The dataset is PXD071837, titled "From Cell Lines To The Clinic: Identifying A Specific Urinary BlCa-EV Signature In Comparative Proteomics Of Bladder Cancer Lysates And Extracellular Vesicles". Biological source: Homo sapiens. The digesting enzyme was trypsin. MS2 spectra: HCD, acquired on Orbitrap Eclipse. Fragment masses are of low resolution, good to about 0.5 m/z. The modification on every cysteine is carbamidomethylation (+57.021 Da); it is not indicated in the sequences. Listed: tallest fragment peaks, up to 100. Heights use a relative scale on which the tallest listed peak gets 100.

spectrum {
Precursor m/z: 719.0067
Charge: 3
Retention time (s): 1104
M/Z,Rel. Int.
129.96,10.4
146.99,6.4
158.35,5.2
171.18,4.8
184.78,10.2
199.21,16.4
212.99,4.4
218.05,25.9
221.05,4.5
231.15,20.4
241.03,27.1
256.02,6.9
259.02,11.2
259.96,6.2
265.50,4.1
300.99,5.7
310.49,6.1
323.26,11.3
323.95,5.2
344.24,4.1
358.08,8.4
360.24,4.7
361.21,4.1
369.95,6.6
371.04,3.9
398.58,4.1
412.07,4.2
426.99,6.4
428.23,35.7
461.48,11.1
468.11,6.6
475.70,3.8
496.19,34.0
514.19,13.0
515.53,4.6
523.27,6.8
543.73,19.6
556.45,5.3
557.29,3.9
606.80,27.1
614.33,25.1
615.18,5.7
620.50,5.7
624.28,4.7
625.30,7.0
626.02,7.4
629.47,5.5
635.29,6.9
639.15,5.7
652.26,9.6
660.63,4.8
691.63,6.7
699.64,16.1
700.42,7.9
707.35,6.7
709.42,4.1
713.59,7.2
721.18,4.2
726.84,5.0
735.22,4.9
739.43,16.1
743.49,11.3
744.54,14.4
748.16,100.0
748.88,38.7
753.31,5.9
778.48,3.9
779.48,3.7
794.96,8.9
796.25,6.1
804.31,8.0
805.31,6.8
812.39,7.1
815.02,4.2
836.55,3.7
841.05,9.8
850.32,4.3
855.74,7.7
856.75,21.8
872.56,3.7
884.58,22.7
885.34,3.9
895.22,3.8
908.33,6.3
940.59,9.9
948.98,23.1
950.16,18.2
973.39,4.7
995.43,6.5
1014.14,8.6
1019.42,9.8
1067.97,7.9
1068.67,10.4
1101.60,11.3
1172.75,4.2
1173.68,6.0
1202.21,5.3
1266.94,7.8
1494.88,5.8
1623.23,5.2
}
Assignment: EEEGSEPPKAETQEGEPIAK 99%
Chemical formula: C90H143N23O38 | Mass error: +0.8 ppm | Explained intensity: 37% | Protein: Peptidyl-prolyl cis-trans isomerase E (PPIE, Q9UNP9) | Residues: 115-134 | Neutral mass: 2153.998 Da
Matched peaks: y1 146.99, y2 218.05, y4 428.23, y6 614.33, y7 743.49, y10 1101.60, y13 2+ 699.64, y14 1494.88, y14 2+ 748.16, y15 2+ 812.39, y17 2+ 884.58, y18 2+ 948.98, b2 259.02, b2-H2O 241.03, b5-H2O 514.19, a2 231.15, a3 360.24, y1-NH3 or b2 2+ 129.96, y6 13C 615.18